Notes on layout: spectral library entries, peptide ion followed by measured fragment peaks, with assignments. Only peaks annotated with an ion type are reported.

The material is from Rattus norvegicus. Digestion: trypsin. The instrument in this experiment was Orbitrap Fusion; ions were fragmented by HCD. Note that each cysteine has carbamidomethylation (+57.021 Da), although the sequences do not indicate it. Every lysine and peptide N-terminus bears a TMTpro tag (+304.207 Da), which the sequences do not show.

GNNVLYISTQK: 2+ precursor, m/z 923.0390
136.076 4 [immonium Y]
249.159 4 [int LY-CO]
277.155 4 [int LY]
305.214 32 [whole tag]
328.162 4 [int NNV]
362.236 19 [b1]
448.284 5 [a2]
451.320 65 [y1]
476.279 19 [b2]
561.368 6 [y2-H2O]
562.327 14 [a3]
562.352 9 [y2-NH3]
579.379 25 [y2]
590.322 78 [b3]
661.395 45 [a4]
680.426 31 [y3]
689.390 97 [b4]
749.448 5 [y4-H2O]
767.458 80 [y4]
774.479 12 [a5]
785.448 6 [b5-NH3]
802.474 100 [b5]
862.532 3 [y5-H2O]
880.542 34 [y5]
914.036 5 [prec-H2O(2+)]
914.527 11 [prec-NH3(2+)]
937.543 18 [a6]
948.513 5 [b6-NH3]
965.538 86 [b6]
1043.605 39 [y6]
1050.627 7 [a7]
1061.597 4 [b7-NH3]
1078.622 42 [b7]
1147.643 5 [b8-H2O]
1156.689 23 [y7]
1165.652 11 [b8]
1248.691 6 [b9-H2O]
1255.757 6 [y8]
1369.798 4 [y9]
1394.757 3 [b10]
How sure: firm, 99%